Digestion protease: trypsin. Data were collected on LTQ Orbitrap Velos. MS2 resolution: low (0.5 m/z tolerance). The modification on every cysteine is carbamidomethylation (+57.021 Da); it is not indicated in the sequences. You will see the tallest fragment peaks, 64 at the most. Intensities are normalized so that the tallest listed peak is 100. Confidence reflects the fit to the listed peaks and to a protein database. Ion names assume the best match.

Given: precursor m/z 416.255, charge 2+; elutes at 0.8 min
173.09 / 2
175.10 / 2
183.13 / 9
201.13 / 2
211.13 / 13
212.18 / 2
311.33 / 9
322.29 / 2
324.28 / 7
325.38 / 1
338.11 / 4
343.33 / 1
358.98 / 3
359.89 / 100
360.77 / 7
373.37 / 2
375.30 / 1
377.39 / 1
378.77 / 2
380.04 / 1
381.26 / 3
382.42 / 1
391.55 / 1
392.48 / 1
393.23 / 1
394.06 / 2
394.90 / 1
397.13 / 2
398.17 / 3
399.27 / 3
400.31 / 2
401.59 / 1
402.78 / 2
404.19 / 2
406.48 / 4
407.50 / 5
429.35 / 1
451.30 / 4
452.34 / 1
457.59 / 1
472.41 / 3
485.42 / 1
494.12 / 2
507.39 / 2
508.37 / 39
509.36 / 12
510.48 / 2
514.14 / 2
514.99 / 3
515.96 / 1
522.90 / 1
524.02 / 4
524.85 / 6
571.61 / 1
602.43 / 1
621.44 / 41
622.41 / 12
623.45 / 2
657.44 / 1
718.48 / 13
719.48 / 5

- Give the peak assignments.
  a2 183.13, b2 211.13, y5++ 311.33, b3 324.28, y2 338.11, y6++ 359.89, b4 381.26, y3 451.30, y3 M+1 452.34, y4 508.37, y4 M+1 509.36, y5 621.44, y5 M+1 622.41, y6 718.48, y6 M+1 719.48

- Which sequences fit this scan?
  LPIGLYR
Conf.: high, 99%

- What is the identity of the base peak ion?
  Peak at m/z 359.89, assigned y6++: the last 6 residues (PIGLYR), charge 2+.